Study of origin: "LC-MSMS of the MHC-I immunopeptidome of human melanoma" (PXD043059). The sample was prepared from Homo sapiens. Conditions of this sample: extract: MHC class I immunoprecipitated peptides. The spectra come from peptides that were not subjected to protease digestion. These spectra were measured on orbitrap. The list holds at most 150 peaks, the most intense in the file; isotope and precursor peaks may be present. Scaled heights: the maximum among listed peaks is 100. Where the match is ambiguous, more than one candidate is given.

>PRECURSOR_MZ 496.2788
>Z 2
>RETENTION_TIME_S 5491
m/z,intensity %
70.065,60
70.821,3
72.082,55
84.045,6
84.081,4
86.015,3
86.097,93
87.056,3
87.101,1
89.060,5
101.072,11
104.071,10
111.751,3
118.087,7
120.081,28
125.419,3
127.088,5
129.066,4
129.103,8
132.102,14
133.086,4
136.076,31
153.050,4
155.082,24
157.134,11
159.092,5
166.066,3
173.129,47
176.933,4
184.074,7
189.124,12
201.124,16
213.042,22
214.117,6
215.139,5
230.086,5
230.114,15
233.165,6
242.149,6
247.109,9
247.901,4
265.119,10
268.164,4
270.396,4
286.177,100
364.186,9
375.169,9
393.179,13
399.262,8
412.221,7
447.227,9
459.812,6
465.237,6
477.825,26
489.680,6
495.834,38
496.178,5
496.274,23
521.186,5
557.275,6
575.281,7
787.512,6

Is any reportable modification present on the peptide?
Negative.

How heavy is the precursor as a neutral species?
990.543 Da, calculated as (m/z − 1.00728) × 2.

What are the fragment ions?
70.065	imm P
84.045	imm Q-NH3
86.097	imm L/I
87.101	imm L/I 13C
101.072	imm Q
127.088	PG-CO internal
132.102	y1
136.076	imm Y
155.082	PG internal
173.129	a2
189.124	y2
201.124	b2
230.114	TQ internal
242.149	QI internal
247.109	YT-H2O internal
265.119	YT internal
268.164	y3-H2O
286.177	y3
364.186	b3
375.169	YTQ-H2O internal
393.179	YTQ internal
399.262	y4
447.227	b4-H2O
465.237	b4
496.274	parent++
575.281	b5-H2O

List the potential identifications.
SLYTQIPGL
Match probability: 99%

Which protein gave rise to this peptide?
Lipase maturation factor 2 (LMF2, Q9BU23), residues 25 to 33.

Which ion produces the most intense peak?
m/z 286.177 corresponds to y3, i.e. the last 3 residues (PGL), charge 1+.